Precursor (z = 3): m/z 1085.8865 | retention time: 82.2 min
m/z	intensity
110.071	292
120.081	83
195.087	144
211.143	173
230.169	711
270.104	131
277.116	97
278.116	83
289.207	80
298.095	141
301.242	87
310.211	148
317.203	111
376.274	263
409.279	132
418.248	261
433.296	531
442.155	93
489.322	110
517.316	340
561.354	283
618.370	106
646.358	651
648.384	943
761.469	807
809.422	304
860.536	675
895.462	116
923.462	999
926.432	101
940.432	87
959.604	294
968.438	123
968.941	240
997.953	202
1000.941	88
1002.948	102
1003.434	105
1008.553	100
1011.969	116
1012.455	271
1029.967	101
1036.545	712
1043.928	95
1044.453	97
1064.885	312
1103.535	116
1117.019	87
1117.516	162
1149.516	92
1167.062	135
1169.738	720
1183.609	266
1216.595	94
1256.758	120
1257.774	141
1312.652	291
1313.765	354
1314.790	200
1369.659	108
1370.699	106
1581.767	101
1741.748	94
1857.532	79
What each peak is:
110.071 immonium H
120.081 immonium F
195.087 HG internal
211.143 PL internal
230.169 intact tag
277.116 FE internal
289.207 a1
298.095 C(cam)H internal
310.211 PLV internal
317.203 b1
376.274 y1
409.279 PLVV internal
418.248 b2
433.296 y2
489.322 a3
517.316 b3
561.354 y3
646.358 b4
648.384 y4
761.469 y5
809.422 b5
860.536 y6
923.462 b6
959.604 y7
1008.553 a7
1036.545 b7
1169.738 y9
1183.609 b8
1312.652 b9
Candidate: (tmt)-STVEYNIFEGM(ox)EC(cam)HGSPLVVISQGK(tmt) (prob. 0.99)
Bond coverage: 17 of 24
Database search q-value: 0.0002
Species: Mus musculus
Stretches of unproven order: G10-S16, P17-L18

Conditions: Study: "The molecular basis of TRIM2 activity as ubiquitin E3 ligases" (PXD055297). The study covers Homo sapiens and Mus musculus. Recorded for this sample: method: TMT isobaric labelling, high pH reversed-phase fractionation, nanoLC-MS/MS DDA; fraction: fraction 3. Cleavage enzyme: trypsin. The spectra were recorded with HCD fragmentation.